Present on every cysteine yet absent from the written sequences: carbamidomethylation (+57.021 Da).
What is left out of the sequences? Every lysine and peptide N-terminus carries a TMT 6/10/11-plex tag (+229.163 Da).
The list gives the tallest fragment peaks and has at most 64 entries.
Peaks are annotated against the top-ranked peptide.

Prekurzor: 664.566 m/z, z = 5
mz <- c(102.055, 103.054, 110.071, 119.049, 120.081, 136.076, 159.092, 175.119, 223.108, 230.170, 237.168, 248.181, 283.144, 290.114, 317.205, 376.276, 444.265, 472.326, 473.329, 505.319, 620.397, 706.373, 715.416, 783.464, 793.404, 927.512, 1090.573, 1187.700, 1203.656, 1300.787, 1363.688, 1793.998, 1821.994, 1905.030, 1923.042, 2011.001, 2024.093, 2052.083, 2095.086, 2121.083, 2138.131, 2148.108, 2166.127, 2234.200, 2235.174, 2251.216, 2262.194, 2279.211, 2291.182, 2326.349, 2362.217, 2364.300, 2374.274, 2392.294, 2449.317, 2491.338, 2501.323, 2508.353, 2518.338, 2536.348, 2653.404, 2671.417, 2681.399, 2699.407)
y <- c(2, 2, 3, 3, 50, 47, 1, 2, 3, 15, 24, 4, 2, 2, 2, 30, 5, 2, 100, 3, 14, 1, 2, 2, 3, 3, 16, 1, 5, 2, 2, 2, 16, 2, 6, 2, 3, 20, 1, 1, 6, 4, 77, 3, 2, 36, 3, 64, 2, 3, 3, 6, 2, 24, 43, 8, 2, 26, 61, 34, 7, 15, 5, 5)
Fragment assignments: y1 (376.28), y2 (473.33), y2^2+ (237.17), y3 (620.40), y4 (783.46), y6 (927.51), b2 (444.27), b7 (1090.57), b8 (1203.66), b9 (1363.69), b11 (1821.99), b12 (1923.04), b13 (2052.08), b14 (2166.13), b15 (2279.21), b16 (2392.29), b17 (2449.32), b18 (2536.35), b19 (2699.41), b12-18 (1905.03), b14-18 (2148.11), b15-17 (2262.19), b16-18 (2374.27), b18-18 (2518.34), b19-18 (2681.40), a11 (1794.00), a13 (2024.09), a14 (2138.13), a15 (2251.22), a16 (2364.30), a18 (2508.35), a19 (2671.42), immonium E (102.06), immonium F (120.08), immonium Y (136.08), whole tag (230.17)
Putative peptide: VDVFREDLCTKTENLLGSYFPK
How sure: firm, 99%
PTMs: only the fixed ones | Calculated mass: 3317.7938 Da | Share of listed intensity explained: 91% | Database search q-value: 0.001 | Neutral mass: 3317.794 Da

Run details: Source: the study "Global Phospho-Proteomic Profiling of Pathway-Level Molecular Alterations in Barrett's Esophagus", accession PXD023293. The sample is from Homo sapiens. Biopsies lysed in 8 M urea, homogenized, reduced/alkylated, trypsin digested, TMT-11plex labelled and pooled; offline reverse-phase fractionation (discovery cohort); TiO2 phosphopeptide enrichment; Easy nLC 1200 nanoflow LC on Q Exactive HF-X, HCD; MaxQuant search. The sample: material: esophageal biopsy; multiplexed: Barrett's esophagus, paired adjacent normal and non-Barrett's control biopsies. Protease: trypsin. Recorded on Q Exactive HF-X. Processing: isotope clusters collapsed and converted to charge 1; other peaks left as measured.